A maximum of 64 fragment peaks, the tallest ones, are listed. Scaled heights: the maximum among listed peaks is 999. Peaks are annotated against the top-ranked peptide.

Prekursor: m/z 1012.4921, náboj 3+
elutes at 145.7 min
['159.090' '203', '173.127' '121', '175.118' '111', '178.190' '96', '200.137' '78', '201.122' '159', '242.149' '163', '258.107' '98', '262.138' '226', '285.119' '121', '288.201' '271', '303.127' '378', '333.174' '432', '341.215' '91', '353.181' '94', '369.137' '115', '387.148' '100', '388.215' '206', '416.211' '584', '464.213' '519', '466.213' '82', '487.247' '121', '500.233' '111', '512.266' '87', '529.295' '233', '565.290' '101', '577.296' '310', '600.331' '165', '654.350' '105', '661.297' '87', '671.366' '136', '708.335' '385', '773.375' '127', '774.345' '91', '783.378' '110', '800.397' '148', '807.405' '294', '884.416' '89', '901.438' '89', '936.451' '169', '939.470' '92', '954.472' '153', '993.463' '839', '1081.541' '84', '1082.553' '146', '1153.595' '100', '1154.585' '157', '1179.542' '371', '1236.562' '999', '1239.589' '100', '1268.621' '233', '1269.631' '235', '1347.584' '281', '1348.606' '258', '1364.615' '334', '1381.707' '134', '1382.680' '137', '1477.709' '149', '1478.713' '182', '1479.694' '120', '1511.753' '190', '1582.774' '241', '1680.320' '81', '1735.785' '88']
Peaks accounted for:
* 262.138 = y2
* 333.174 = y3
* 464.213 = y4
* 577.296 = y5
* 708.335 = y6
* 807.405 = y7
* 936.451 = y8
* 993.463 = y9
* 1179.542 = y10
* 1236.562 = y11
* 1364.615 = y12
* 1477.709 = y13
* 303.127 = b3
* 416.211 = b4
* 529.295 = b5
* 600.331 = b6
* 671.366 = b7
* 1347.584 = y12-17
* 285.119 = b3-18
* 512.266 = b5-17
* 783.378 = b8-17
* 954.472 = b10-18
* 1154.585 = b12-18
* 388.215 = a4
* 173.127 = int SL-28
* 201.122 = int SL
* 242.149 = int QL
* 258.107 = int EQ
* 341.215 = int NLL
* 369.137 = int EEQ-18
* 387.148 = int EEQ
* 500.233 = int LEEQ
* 159.090 = imm(W)
* 1478.713 = y13+i
Proposed sequence: STNLLAAETASLEEQLQGWGEVMLMADK (99%)
Modified residues: none
Calculated mass: 3034.4627 Da
Error: -2.7 ppm
Matched intensity: 70%
Backbone bonds with an ion: 17 of 27
From protein: ADP-ribosylation factor-like protein 6-interacting protein 1 (ARL6IP1, Q15041)
Taxon: Homo sapiens

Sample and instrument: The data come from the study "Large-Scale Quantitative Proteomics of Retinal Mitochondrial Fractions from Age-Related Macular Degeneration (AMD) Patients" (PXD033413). The biological material was derived from Homo sapiens. Conditions of this sample: material: retinal pigment epithelium, organelle-enriched fraction; clinical group: no AMD (Minnesota Grading System stage 1). Proteins were subjected to digestion with trypsin. The data come from Orbitrap Fusion Lumos.